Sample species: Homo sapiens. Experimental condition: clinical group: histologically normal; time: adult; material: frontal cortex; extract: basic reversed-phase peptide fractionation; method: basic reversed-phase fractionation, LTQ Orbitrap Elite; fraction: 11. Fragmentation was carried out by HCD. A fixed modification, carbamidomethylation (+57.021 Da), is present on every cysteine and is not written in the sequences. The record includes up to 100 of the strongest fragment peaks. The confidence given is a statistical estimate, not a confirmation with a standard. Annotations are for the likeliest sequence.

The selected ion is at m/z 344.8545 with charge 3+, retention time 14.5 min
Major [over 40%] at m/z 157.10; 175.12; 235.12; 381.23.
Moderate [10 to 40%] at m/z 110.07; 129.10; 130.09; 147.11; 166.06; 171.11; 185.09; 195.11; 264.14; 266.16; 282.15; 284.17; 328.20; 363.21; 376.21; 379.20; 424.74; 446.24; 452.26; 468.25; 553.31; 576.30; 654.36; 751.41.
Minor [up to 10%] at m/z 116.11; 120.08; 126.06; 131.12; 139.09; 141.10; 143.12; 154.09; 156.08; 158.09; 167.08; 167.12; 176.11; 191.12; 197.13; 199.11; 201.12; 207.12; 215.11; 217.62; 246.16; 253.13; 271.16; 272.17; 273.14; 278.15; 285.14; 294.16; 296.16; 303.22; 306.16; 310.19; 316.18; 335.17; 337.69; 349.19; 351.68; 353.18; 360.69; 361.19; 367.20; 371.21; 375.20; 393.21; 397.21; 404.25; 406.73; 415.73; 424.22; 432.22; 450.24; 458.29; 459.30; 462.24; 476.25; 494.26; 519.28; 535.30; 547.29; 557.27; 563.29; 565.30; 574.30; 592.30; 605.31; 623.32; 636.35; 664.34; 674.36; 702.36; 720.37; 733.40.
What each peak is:
- y1, 147.11
- y2, 284.17
- y3, 381.23
- y3^2+, 191.12
- y4, 452.26
- y5, 553.31
- y6, 654.36
- y7, 751.41
- y7^2+, 376.21
- y8^2+, 424.74
- b2, 185.09
- b3, 282.15
- b4, 379.20
- y1-H2O, 129.10
- y1-NH3, 130.09
- y2-H2O, 266.16
- y3-H2O, 363.21
- y5-H2O, 535.30
- y6-H2O, 636.35
- y7-H2O, 733.40
- y7-H2O^2+, 367.20
- y8-H2O^2+, 415.73
- b2-H2O, 167.08
- b3-H2O, 264.14
- b4-H2O, 361.19
- b5-H2O, 462.24
- b6-H2O, 563.29
- a2, 157.10
- internal PP-CO, 167.12
- internal PT-CO, 171.11
- internal PP, 195.11
- internal PT, 199.11
- internal PH-CO, 207.12
- internal PH, 235.12
- internal PPT-H2O, 278.15
- internal PPT, 296.16
- internal APH, 306.16
- internal PPPT, 393.21
- internal PPTT, 397.21
- internal PPTTA, 468.25
- internal PPPTT, 494.26
- internal PPPTTA, 565.30
- internal PTTAPH, 605.31
- imm H, 110.07
Possible sequences:
* SPPPTTAPHK | strong, 95%
* PSPPTTAPHK | very weak, 5%
Chemical formula: C46H73N13O14; Bond coverage: 8 of 9; Protein: Alpha-adducin (ADD1, P35611); Stretches of unproven order: S1-P2